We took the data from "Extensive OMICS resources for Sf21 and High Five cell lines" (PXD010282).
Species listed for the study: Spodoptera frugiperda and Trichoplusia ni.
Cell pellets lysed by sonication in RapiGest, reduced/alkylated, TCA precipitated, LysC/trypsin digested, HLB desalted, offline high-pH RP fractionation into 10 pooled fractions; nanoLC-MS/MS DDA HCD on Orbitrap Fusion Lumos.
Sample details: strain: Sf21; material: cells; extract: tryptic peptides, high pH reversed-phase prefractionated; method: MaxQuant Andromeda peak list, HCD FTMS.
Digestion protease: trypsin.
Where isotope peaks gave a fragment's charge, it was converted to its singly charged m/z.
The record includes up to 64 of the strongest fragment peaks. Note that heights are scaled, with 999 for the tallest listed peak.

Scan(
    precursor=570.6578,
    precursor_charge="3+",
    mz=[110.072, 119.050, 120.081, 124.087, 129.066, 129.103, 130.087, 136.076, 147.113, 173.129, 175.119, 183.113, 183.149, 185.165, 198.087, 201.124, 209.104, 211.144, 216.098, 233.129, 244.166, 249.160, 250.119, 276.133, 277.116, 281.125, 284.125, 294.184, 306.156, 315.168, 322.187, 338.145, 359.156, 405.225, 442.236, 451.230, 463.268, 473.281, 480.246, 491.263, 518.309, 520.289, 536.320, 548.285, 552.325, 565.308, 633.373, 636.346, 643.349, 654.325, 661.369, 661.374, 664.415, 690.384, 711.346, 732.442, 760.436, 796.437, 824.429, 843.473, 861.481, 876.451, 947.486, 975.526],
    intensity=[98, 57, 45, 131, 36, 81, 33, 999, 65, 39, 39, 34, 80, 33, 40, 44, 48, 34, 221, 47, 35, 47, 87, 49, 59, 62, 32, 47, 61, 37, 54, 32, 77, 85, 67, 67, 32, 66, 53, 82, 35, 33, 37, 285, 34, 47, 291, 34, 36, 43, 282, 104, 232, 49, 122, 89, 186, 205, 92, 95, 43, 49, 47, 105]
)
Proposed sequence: VPGEPPLEGAVPAHVLK (probable, 90%)
PTMs: none; Formula: C79H128N20O22; Theoretical neutral mass: 1708.9512 Da; Precursor mass error: +0.2 ppm; Explained intensity: 12%; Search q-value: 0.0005; Protein match: Kalirin isoform X1 (LOC118282267, A0A9R0ETS4); Location: 1646-1662; Protein's organism: Spodoptera frugiperda; Neutral mass: 1708.952 Da
Explained peaks: y1+ = 147.113, y6+ = 664.415, b5+ = 480.246, b7+ = 690.384, b9+ = 876.451, b10+ = 947.486, y1-H2O+ = 129.103, y1-NH3+ = 130.087, immonium H = 110.072